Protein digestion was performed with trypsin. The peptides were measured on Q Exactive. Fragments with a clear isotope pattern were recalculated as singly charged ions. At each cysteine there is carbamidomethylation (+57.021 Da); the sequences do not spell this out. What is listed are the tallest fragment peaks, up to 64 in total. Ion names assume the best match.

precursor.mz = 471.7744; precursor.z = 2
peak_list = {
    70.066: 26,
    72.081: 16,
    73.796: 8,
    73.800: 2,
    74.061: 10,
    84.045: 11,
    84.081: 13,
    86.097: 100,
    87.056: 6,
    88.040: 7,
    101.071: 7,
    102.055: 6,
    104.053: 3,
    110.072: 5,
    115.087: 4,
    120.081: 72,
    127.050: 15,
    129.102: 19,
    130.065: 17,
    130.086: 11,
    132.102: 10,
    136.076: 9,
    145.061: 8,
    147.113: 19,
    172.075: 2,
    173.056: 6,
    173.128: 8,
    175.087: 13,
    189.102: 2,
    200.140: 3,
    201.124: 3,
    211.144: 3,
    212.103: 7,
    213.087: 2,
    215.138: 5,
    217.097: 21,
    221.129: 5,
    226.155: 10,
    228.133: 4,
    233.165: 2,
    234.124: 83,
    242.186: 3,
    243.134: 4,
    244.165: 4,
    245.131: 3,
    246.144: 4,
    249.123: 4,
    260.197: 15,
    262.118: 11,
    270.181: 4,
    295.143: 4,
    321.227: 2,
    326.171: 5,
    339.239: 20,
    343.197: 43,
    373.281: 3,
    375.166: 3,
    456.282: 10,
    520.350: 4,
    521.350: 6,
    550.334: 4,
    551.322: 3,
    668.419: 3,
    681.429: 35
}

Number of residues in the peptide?
8 residues long.

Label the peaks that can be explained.
mz,ion
86.10,imm L/I
234.12,a2
120.08,imm F
343.20,y3
681.43,y6
70.07,imm P
339.24,int PKL
84.08,imm K-NH3
262.12,b2
226.16,int PK
456.28,y4
132.10,y1
212.10,int PN
87.06,a1
326.17,y3-NH3
228.13,y2-H2O
246.14,y2
550.33,int PKLPN
242.19,int KL
211.14,int LP

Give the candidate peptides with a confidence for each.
{"NFPKLPNL": "high, 95%"}

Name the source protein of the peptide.
Acidic leucine-rich nuclear phosphoprotein 32 family member A (NEMVEDRAFT_v1g104042, A7S469), residues 55 to 62.

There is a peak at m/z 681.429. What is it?
It is y6 at m/z 681.429: the last 6 residues (PKLPNL), charge 1+.

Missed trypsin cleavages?
The chain stayed uncut after K4, which makes 1.

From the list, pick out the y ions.
y1, y2, y3, y4 and y6.